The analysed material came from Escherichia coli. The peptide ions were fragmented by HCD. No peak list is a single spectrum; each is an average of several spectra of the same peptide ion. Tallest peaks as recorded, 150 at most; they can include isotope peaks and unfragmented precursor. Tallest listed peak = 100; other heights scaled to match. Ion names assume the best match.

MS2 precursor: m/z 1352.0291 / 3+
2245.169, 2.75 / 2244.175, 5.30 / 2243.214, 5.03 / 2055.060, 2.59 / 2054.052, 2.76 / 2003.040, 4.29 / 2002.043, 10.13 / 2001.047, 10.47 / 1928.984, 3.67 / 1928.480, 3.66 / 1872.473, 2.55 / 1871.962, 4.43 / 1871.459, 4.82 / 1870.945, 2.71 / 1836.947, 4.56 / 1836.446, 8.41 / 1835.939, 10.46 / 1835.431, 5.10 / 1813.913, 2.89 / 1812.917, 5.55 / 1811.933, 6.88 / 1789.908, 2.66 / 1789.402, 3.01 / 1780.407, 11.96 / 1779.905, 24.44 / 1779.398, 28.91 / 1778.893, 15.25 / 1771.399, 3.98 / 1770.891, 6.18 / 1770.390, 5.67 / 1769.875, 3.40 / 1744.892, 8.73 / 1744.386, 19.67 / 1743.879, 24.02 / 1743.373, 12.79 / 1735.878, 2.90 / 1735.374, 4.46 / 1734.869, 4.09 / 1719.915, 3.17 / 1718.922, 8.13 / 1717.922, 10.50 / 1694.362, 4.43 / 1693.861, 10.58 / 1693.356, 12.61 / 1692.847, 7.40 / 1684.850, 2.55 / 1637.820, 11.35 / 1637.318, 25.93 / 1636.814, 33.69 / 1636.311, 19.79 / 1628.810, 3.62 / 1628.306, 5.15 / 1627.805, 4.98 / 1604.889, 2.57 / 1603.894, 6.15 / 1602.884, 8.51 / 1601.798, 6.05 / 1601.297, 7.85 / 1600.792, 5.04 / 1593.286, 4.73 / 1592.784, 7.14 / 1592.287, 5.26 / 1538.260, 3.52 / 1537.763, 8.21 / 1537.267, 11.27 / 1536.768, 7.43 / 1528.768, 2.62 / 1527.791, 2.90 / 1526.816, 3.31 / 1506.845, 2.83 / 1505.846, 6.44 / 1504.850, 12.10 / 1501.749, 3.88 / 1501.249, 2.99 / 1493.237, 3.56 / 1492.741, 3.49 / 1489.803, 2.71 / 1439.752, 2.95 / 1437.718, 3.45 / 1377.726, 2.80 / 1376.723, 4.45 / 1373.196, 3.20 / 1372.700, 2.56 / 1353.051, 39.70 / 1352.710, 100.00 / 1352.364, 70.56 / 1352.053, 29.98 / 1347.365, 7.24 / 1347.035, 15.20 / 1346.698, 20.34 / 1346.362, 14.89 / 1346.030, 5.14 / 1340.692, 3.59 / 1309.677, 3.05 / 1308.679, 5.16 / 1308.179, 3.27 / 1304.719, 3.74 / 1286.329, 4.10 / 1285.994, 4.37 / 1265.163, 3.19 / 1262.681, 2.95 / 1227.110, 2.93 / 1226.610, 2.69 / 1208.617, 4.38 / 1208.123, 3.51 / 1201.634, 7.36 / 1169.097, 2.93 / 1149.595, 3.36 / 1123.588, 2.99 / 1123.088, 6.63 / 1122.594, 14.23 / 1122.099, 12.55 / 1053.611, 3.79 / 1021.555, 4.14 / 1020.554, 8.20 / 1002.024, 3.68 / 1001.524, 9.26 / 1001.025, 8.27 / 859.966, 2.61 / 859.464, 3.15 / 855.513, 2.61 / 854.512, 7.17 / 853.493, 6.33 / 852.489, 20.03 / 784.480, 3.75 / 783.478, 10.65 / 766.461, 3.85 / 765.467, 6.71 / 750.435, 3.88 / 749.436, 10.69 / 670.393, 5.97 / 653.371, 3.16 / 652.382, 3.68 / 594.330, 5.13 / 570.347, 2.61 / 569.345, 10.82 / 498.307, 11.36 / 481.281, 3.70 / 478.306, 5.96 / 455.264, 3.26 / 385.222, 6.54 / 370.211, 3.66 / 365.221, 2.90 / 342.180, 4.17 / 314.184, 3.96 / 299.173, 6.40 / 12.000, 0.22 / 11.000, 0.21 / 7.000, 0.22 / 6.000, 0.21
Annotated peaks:
ion	m/z
y3+ +AFK	365.22
y4+ +L	478.31
y6+ +RD	749.44
y9+ +GVD	1020.55
y10+ +E	1149.60
y11+ +L	1262.68
y12+ +N	1376.72
y13+ +L	1489.80
y14+ +L	1602.88
y15+ +D	1717.92
y15++	859.46
y18+ +PAD	2001.05
y18++	1001.03
y20++ +NK	1122.10
y22++ +GD	1208.12
y24++ +SL	1308.18
y25++ +E	1372.70
y27++ +QE	1501.25
y28++ +A	1536.77
y29++ +Q	1600.79
y30++ +A	1636.31
y31++ +I	1692.85
y32++ +T	1743.37
y33++ +A	1778.89
y34++ +L	1835.43
y35++ +A	1870.95
b3+ +AKN	314.18
b4+ +A	385.22
b5+ +L	498.31
b6+ +A	569.35
b7+ +T	670.39
b8+ +I	783.48
b9+ +A	854.51
b11+ +QA	1053.61
b14+ +QEE	1439.75
b18+	1811.93
b20+ +NK	2054.05
b23++ +PAD	1169.10
b24++ +D	1226.61
y27-NH3++	1492.74
y29-NH3++	1592.29
y30-NH3++	1627.81
y32-NH3++	1734.87
b5-NH3+	481.28
b7-H2O+	652.38
b7-NH3+	653.37
b8-H2O+	765.47
precursor-H2O+++	1346.03
precursor-NH3+++	1346.36
precursor+++	1352.05
int NAL	299.17
int NALA	370.21
b6+ isotope	570.35
y6+ isotope	750.44
b8-H2O+ isotope	766.46
b8+ isotope	784.48
b9+ isotope	855.51
y15++ isotope	859.97
y18++ isotope	1001.52
y18++ 2nd isotope	1002.02
y9+ isotope	1021.56
y20++ isotope	1122.59
y20++ 2nd isotope	1123.09
y20++ 3rd isotope	1123.59
y22++ isotope	1208.62
b24++ isotope	1227.11
y24++ isotope	1308.68
precursor-NH3+++ isotope	1346.70
precursor-NH3+++ 2nd isotope	1347.04
precursor-NH3+++ 3rd isotope	1347.37
y25++ isotope	1373.20
y12+ isotope	1377.73
y27-NH3++ isotope	1493.24
y27++ isotope	1501.75
y28++ isotope	1537.27
y28++ 2nd isotope	1537.76
y28++ 3rd isotope	1538.26
y29-NH3++ isotope	1592.78
y29-NH3++ 2nd isotope	1593.29
y29++ isotope	1601.30
y29++ 2nd isotope	1601.80
y14+ isotope	1603.89
y14+ 2nd isotope	1604.89
y30-NH3++ isotope	1628.31
y30-NH3++ 2nd isotope	1628.81
y30++ isotope	1636.81
y30++ 2nd isotope	1637.32
y30++ 3rd isotope	1637.82
y31++ isotope	1693.36
y31++ 2nd isotope	1693.86
y31++ 3rd isotope	1694.36
y15+ isotope	1718.92
y15+ 2nd isotope	1719.92
y32-NH3++ isotope	1735.37
y32-NH3++ 2nd isotope	1735.88
y32++ isotope	1743.88
y32++ 2nd isotope	1744.39
y32++ 3rd isotope	1744.89
y33++ isotope	1779.40
y33++ 2nd isotope	1779.91
y33++ 3rd isotope	1780.41
b18+ isotope	1812.92
b18+ 2nd isotope	1813.91
y34++ isotope	1835.94
y34++ 2nd isotope	1836.45
y34++ 3rd isotope	1836.95
y35++ isotope	1871.46
y35++ 2nd isotope	1871.96
y35++ 3rd isotope	1872.47
y18+ isotope	2002.04
y18+ 2nd isotope	2003.04
b20+ isotope	2055.06
Candidate sequences:
1. AKNALATIAQAQEESLGDNKPADDLLNLEGVDRDLAFK (confidence 99%)
Modifications: none | Calculated mass: 4053.0655 Da | Explained intensity: 70% | Bond coverage: 24 of 37 | Source protein: Transcription termination/antitermination protein NusA (nusA, P0AFF6) | Location: 410-447